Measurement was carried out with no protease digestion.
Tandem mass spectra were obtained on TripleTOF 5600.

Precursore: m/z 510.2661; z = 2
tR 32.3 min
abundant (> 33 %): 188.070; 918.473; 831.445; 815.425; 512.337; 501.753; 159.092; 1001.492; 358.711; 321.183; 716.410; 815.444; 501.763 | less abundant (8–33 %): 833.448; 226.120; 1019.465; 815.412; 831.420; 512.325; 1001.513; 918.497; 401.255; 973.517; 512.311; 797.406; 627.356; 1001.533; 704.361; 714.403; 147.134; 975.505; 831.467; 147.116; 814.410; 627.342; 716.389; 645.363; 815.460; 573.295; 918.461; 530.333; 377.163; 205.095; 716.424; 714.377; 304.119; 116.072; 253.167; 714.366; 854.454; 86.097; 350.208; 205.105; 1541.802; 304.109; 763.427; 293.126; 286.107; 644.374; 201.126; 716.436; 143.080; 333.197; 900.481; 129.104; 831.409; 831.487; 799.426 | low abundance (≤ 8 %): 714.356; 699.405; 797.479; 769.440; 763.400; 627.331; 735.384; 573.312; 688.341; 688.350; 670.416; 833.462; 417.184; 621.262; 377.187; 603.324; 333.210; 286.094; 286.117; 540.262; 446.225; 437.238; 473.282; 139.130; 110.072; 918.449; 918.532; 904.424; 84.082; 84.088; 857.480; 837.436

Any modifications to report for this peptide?
No reportable modification.

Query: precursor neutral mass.
Using (m/z − 1.00728) × 2, the mass is 1018.518 Da.

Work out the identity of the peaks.
y(1) = 205.095, y(2) = 333.197, y(4) = 603.324, y(5) = 716.424, y(5)^2 = 358.711, y(6) = 831.445, y(7) = 918.473, b(3) = 304.109, b(5) = 573.295, b(7) = 815.444, y(5)-17 = 699.405, y(6)-17 = 814.410, y(7)-18 = 900.481, b(3)-18 = 286.107, b(7)-18 = 797.406, precursor-17^2 = 501.753, int(LRNK) = 512.325, L/I immonium = 86.097, W immonium = 159.092

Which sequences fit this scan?
1. TSDLRNKW (99%)

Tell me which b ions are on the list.
b3, b5 and b7.

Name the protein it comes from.
Piezo-type mechanosensitive ion channel component 2 (PIEZO2, Q9H5I5), residues 902 to 909.

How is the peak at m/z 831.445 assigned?
Ion: y(6). m/z: 831.445. Corresponds to the last 6 residues (DLRNKW), charge 1+.

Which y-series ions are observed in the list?
y1, y2, y4, y5, y6 and y7.